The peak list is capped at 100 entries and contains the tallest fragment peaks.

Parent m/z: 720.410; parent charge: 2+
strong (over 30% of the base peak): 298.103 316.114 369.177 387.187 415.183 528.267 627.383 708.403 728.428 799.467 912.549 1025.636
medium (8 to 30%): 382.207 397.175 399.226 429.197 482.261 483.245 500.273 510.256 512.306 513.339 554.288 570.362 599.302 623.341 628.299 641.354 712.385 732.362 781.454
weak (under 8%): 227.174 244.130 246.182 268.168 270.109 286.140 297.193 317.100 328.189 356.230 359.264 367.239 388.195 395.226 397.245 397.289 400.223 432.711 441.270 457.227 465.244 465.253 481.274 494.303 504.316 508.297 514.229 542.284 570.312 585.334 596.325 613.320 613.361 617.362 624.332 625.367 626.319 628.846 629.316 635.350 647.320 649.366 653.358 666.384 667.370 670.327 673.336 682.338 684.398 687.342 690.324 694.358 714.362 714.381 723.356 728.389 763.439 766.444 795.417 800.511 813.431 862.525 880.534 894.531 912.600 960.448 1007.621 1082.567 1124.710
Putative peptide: EADVILATGGPGLVK - very high, 99%
Explained intensity: 64% | Backbone bonds with an ion: 10 of 14 | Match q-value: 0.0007 | Protein match: Aldehyde-alcohol dehydrogenase (Cthe_0423, A3DCI2) | Taxon: Acetivibrio thermocellus | Precursor neutral mass: 1438.805 Da
Explained peaks:
246.182 y2
359.264 y3
513.339 y5
570.362 y6
627.383 y7
728.428 y8
799.467 y9
912.549 y10
1025.636 y11
1124.710 y12
316.114 b3
415.183 b4
528.267 b5
641.354 b6
712.385 b7
813.431 b8
781.454 y9-H2O
894.531 y10-H2O
1007.621 y11-H2O
504.316 y11-H2O++
298.103 b3-H2O
397.175 b4-H2O
510.256 b5-H2O
623.341 b6-H2O
795.417 b8-H2O
387.187 a4
500.273 a5
684.398 a7
227.174 internal IL
286.140 internal ADV
328.189 internal DVI
399.226 internal ADVI
441.270 internal DVIL

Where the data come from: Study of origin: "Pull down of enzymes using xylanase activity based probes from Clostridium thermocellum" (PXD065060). The sample originates from Acetivibrio thermocellus DSM 2360. Conditions of this sample: strain: DSM 2360; material: secretome; medium: MTC medium with cellobiose. The proteins were cleaved with trypsin. Instrument = timsTOF HT.